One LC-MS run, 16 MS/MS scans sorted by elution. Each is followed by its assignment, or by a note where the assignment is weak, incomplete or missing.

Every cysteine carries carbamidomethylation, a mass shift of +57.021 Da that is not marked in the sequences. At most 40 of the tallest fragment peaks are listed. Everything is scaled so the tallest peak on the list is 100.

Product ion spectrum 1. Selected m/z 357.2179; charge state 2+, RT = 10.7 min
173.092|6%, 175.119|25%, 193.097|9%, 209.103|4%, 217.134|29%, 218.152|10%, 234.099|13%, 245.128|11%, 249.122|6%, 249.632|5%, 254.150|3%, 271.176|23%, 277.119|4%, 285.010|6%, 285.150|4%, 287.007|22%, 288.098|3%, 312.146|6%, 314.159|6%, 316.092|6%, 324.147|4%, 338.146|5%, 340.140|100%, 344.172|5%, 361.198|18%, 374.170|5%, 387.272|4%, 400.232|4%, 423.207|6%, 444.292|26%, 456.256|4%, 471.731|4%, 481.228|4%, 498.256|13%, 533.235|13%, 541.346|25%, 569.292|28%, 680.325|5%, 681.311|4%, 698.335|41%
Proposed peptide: ATPGVLR
Chance of being right: 0.95
Explained peaks: {"y4": 444.292, "y5": 541.346, "y1": 175.119, "y5^2": 271.176, "b2": 173.092, "y3": 387.272, "int(PGV)": 254.150}

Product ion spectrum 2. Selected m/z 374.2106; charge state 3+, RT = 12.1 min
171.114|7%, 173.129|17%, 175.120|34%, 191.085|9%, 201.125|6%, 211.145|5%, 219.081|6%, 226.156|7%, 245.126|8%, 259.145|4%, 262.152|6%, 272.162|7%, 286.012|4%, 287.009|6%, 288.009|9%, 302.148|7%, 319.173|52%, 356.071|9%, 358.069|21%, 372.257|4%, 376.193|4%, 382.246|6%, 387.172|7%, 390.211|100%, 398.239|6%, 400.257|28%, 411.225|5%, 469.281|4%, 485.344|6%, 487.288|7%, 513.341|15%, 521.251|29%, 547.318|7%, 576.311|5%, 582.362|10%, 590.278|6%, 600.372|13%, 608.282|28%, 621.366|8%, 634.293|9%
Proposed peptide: KSIAISMAGSR
Chance of being right: 0.99
Explained peaks: {"y4": 390.211, "y3": 319.173, "y1": 175.120, "y5": 521.251, "b4": 400.257, "y6": 608.282, "int(SI-28)": 173.129, "b5": 513.341, "b6": 600.372, "b6-18": 582.362, "int(SM-28)": 191.085, "y2-17": 245.126, "int(SIA)": 272.162, "y3-17": 302.148, "int(SI)": 201.125, "y6-18": 590.278, "y2": 262.152, "b4-18": 382.246, "int(SM)": 219.081, "a5": 485.344}

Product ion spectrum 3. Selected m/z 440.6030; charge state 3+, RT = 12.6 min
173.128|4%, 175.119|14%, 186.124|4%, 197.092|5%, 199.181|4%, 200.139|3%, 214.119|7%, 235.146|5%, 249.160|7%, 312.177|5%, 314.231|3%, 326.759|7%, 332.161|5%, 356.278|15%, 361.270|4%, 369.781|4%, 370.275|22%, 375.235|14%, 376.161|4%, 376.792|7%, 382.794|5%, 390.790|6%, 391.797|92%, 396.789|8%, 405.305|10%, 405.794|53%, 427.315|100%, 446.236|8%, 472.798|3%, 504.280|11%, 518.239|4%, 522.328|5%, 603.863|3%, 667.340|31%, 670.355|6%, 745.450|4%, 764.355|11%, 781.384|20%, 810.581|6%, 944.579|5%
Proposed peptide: IYVAKVEELKK
Chance of being right: 0.90
Explained peaks: {"a2": 249.160, "y8": 944.579, "y9^2": 522.328, "y6": 745.450, "y10^2": 603.863, "y8^2": 472.798}

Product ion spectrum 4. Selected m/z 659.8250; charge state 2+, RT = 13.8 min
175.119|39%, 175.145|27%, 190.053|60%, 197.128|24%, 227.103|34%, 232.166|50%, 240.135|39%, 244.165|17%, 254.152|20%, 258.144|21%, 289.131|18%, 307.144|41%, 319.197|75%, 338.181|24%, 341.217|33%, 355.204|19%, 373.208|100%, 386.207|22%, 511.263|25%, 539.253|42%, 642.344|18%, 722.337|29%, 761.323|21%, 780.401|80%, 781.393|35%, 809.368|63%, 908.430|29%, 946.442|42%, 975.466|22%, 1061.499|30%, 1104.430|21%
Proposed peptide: GSISGHPYFPEK
Chance of being right: 0.90
Explained peaks: {"y3": 373.208, "y6": 780.401, "b6": 539.253, "b9": 946.442, "b3-18": 240.135, "y9": 1061.499, "a6": 511.263, "b3": 258.144, "y3-18": 355.204}

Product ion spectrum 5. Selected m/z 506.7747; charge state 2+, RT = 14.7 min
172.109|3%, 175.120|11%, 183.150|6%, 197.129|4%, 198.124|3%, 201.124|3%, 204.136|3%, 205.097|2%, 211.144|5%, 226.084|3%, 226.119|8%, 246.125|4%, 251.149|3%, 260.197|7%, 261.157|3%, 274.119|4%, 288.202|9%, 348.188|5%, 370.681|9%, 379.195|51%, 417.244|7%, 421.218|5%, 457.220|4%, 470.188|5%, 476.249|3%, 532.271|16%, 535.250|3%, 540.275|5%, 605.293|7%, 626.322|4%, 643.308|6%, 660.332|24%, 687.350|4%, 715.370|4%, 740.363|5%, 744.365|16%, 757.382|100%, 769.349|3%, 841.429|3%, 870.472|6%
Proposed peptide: AALPQDELR
Chance of being right: 0.99
Explained peaks: {"y6": 757.382, "y6^2": 379.195, "y5": 660.332, "y4": 532.271, "y1": 175.120, "y6-17^2": 370.681, "y2": 288.202, "int(PQ)": 226.119, "y3": 417.244, "y5-17": 643.308, "y7": 870.472, "int(LP-28)": 183.150, "y6-17": 740.363, "int(LP)": 211.144, "int(PQDE)": 470.188, "int(PQ-28)": 198.124}

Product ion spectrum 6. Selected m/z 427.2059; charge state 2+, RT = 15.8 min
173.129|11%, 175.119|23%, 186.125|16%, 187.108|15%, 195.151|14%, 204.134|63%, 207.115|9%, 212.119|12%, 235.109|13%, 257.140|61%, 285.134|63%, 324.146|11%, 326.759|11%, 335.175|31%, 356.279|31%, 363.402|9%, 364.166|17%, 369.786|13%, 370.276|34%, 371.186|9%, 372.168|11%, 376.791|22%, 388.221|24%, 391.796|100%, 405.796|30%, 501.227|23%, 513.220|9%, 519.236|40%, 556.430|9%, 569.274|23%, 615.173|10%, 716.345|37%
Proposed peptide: HFSFMGK
Chance of being right: 0.99
Explained peaks: {"b2": 285.134, "y2": 204.134, "a2": 257.140, "b4": 519.236, "y6": 716.345, "y3": 335.175, "y5": 569.274, "b4-18": 501.227, "y2-18": 186.125, "y2-17": 187.108, "int(FS)": 235.109, "b3": 372.168, "int(FS-28)": 207.115, "int(FSFM)": 513.220}

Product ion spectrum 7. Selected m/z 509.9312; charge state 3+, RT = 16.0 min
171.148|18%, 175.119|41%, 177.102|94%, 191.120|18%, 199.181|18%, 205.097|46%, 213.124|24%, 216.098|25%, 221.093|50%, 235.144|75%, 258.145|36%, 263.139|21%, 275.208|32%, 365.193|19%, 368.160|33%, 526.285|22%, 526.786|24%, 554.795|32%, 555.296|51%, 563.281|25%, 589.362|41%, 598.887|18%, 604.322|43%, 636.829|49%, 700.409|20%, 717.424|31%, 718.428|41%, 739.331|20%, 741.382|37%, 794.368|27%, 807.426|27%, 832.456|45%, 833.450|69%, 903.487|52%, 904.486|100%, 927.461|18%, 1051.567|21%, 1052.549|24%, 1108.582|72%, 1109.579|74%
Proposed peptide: SAVYGFADQSNLKK
Chance of being right: 0.90
Explained peaks: {"y8": 903.487, "y7": 832.456, "y5": 589.362, "b3": 258.145, "y2": 275.208, "y6": 717.424}

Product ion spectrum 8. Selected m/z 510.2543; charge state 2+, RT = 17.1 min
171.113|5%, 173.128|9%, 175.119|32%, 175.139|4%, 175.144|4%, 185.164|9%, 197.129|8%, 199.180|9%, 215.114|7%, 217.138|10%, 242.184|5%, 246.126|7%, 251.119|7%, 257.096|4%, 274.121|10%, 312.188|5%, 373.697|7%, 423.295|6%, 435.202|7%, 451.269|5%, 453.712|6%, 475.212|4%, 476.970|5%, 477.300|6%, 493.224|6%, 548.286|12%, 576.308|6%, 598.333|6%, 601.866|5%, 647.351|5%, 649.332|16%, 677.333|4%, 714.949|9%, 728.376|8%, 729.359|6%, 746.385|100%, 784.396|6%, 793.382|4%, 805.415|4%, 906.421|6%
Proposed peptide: ICPTLMER
Chance of being right: 0.99
Explained peaks: {"y6": 746.385, "y1": 175.119, "y5": 649.332, "y4": 548.286, "b2": 274.121, "y6-18": 728.376, "a2": 246.126, "y6^2": 373.697, "y3": 435.202, "y6-17": 729.359, "y7": 906.421, "y7^2": 453.712}

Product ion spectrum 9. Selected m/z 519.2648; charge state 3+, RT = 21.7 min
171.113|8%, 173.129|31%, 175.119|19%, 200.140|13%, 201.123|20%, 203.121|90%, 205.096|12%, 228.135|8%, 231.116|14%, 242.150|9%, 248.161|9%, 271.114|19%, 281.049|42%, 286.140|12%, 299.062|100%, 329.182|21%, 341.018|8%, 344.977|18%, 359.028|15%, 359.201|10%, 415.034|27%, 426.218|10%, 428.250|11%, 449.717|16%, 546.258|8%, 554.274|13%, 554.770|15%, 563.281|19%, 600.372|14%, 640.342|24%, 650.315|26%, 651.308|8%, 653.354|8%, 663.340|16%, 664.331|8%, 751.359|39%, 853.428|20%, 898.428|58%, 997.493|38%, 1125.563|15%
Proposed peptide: MVSLQVFTSHNHR
Chance of being right: 0.99
Explained peaks: {"a2": 203.121, "y7": 898.428, "y6": 751.359, "y8": 997.493, "int(SL-28)": 173.129, "y5": 650.315, "b6-18": 640.342, "int(SLQ)": 329.182, "int(SL)": 201.123, "y4": 563.281, "y1": 175.119, "y7^2": 449.717, "y11^2": 663.340, "y9": 1125.563, "y9-17^2": 554.770, "b2": 231.116, "int(QV-28)": 200.140, "y9-18^2": 554.274, "int(VSLQ)": 428.250, "y3": 426.218, "int(LQ)": 242.150, "int(QV)": 228.135, "y4-17": 546.258}

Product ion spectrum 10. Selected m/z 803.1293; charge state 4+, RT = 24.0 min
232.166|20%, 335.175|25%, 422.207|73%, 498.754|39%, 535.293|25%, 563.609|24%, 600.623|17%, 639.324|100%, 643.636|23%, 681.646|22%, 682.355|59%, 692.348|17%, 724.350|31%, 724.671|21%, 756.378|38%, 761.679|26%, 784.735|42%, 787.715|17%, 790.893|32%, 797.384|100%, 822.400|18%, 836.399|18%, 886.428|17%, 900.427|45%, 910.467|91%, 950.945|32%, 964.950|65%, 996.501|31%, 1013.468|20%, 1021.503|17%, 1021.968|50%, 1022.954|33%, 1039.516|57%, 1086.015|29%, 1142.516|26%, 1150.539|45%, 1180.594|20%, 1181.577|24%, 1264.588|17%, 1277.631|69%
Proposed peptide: AASVSKRPDRGEEQCQENQELDFISGMK
Chance of being right: 0.90
Explained peaks: {"y7": 797.384, "y8": 910.467, "y4": 422.207, "b17^2": 964.950, "y6": 682.355, "y9": 1039.516, "b18^2": 1021.968, "b16^2": 900.427, "b20^2": 1150.539, "b14^2": 756.378, "b19^2": 1086.015, "y5": 535.293, "y3": 335.175, "b17^3": 643.636, "b18^3": 681.646, "b18-17^2": 1013.468, "b15^2": 836.399, "b22^2": 1264.588, "b16^3": 600.623, "b13^2": 692.348, "y9-18": 1021.503}

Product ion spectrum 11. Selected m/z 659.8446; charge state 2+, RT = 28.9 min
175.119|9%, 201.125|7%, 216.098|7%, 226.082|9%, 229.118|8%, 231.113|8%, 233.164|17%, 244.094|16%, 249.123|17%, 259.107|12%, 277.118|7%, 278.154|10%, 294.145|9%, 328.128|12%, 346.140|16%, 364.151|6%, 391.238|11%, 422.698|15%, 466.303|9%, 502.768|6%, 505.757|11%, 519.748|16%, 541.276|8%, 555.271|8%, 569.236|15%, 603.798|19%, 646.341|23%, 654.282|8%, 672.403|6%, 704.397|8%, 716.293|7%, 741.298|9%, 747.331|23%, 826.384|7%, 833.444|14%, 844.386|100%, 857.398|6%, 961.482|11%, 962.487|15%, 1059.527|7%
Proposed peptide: FLPSEWQVANK
Chance of being right: 0.60
Lower-ranked matches: VSGARMHAAYVR isolated at M+1 0.05
More than one sequence is compatible with the scan.
Explained peaks for the leading candidate: {"a2": 233.164, "y8": 961.482}
Probable second peptide in the scan: ENLEEEAIIMK (2+), giving b2 244.094, y2 278.154, y3 391.238, y6 704.397, y7 833.444, y8 962.487

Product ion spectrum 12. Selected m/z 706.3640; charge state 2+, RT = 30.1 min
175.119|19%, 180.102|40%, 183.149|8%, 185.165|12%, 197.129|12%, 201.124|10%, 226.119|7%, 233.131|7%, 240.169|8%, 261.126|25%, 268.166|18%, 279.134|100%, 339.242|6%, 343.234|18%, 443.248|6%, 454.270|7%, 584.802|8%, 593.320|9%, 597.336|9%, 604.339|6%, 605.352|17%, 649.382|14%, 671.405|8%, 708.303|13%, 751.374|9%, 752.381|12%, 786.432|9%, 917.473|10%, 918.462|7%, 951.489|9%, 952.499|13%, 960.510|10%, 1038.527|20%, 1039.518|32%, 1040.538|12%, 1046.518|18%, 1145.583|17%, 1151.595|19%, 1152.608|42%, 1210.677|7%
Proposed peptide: LM[Oxidation]ISSITQYSPR
Chance of being right: 0.90
Explained peaks: {"b2": 261.126, "y9": 1038.527, "y1": 175.119, "y10": 1151.595, "b2-64": 197.129, "y8": 951.489, "y6": 751.374, "a2": 233.131}

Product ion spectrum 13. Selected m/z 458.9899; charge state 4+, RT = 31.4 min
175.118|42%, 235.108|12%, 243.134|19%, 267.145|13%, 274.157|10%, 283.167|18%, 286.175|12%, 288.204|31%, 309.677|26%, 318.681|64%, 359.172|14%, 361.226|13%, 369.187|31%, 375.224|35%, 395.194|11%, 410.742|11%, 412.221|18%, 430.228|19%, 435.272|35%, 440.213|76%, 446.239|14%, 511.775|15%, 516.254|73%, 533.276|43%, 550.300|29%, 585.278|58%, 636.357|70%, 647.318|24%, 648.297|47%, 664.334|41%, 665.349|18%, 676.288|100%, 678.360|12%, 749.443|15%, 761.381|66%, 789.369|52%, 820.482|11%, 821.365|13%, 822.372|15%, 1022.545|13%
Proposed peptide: RLHGTALASDFNDFIR
Chance of being right: 0.99
Explained peaks: {"b6": 636.357, "b6^2": 318.681, "y4-17": 533.276, "y1": 175.118, "y5": 664.334, "b7^2": 375.224, "y3": 435.272, "y2": 288.204, "y4": 550.300, "b6-18^2": 309.677, "y5-17": 647.318, "b5^2": 283.167, "b10^2": 511.775, "b7": 749.443, "b10": 1022.545, "int(TAL)": 286.175, "b8^2": 410.742, "b8": 820.482, "b5-18^2": 274.157}

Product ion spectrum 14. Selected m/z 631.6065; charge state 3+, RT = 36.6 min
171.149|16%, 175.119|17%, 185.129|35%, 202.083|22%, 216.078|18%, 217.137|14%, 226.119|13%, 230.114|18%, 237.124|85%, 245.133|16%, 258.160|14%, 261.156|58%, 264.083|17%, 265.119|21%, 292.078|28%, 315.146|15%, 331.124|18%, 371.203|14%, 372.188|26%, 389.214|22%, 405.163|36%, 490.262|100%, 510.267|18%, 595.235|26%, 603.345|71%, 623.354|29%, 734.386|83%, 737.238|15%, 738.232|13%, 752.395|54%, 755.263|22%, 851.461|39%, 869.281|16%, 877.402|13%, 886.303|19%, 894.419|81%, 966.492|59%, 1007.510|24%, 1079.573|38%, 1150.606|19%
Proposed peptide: TYSNECMLCMLTQNK
Chance of being right: 0.99
Explained peaks: {"y4": 490.262, "a2": 237.124, "y6": 734.386, "y7": 894.419, "y5": 603.345, "y2": 261.156, "int(CML)": 405.163, "int(CM)": 292.078, "y3-17": 372.188, "b5": 595.235, "y8": 1007.510, "int(SN)": 202.083, "y3": 389.214, "b6": 755.263, "b2": 265.119, "b7": 886.303, "int(TQ)": 230.114, "int(SNE)": 331.124, "int(CM-28)": 264.083, "int(ML)": 245.133, "b7-17": 869.281, "y3-18": 371.203, "int(ML-28)": 217.137, "b6-17": 738.232}
Probable second peptide in the scan: LALDVEIATYR (2+), giving y1 175.119, b2 185.129, y4 510.267, y5 623.354, y6 752.395, y7 851.461, y8 966.492, y9 1079.573, y10 1150.606

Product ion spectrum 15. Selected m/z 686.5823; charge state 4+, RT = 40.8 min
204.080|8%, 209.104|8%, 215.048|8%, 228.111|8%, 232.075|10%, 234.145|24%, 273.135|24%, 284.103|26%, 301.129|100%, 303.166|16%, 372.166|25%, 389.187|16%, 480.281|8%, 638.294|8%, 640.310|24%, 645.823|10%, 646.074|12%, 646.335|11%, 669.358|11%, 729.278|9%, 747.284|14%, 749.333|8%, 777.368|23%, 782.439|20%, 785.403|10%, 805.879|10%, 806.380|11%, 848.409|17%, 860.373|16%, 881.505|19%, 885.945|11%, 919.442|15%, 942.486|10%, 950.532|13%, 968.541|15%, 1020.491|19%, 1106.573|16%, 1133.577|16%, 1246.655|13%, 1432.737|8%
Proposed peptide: YHACGGTLLNSHWLLTAAHCFVSK
Chance of being right: 0.90
Explained peaks: {"b2": 301.129, "b3": 372.166, "a2": 273.135, "y5": 640.310, "y2": 234.145, "y6": 777.368, "y9": 1020.491, "y7": 848.409, "b8": 860.373, "y10": 1133.577, "y20^2": 1106.573, "y6^2": 389.187, "y8": 919.442, "b7": 747.284, "y11": 1246.655, "y23^4 13C": 646.074, "b14^2 13C": 806.380, "y15^2": 885.945, "y23^4": 645.823, "int(AC)": 232.075, "y16^2": 942.486, "y13^2": 785.403, "b14^2": 805.879, "b7-18": 729.278, "b13^2": 749.333, "y12": 1432.737, "y4": 480.281, "int(HA)": 209.104, "int(AC-28)": 204.080}

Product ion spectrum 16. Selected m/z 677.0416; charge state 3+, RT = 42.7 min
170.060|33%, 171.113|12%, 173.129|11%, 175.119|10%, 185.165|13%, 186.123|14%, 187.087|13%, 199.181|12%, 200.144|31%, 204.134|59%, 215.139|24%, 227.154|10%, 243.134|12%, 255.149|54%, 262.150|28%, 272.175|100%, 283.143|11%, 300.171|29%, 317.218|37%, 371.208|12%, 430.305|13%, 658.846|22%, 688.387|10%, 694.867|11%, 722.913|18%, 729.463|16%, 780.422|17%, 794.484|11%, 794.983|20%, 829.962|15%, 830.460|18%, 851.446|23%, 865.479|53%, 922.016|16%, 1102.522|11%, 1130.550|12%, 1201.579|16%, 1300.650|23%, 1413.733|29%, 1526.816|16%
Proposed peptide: WLAVDYEGVRPDVVLLGK
Chance of being right: 0.90
Explained peaks: {"a2": 272.175, "y2": 204.134, "y16^2": 865.479, "y3": 317.218, "b2": 300.171, "y15^2 13C": 830.460, "y13^2": 722.913, "y14^2": 780.422, "y17^2": 922.016, "y15^2": 829.962, "y2-18": 186.123, "y4": 430.305, "int(AV)": 171.113, "b3": 371.208}

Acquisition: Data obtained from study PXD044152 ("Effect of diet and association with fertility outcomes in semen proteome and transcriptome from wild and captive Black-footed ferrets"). The sample was obtained from Mustela nigripes. Semen from wild and captive black-footed ferrets kept on different diets (wild prairie dog diet, control horsemeat diet, vitamin E supplemented diet, carcass diet) was profiled by proteomics and transcriptomics to explore links between diet, captivity and fertility. For proteomics, semen from animals of the same diet group was pooled because protein amounts were small. Semen pellets lysed in RIPA buffer with protease/phosphatase inhibitors; S-Trap tryptic digestion; C18 nanoLC (60 min) on Orbitrap Exploris 480, data-dependent top-30 HCD acquisition; label-free quantification with MSFragger/IonQuant. Conditions of this sample: material: semen (pooled by diet group); method: C18 nanoLC 60 min, Orbitrap Exploris 480, data-dependent acquisition. Digestion protease: trypsin.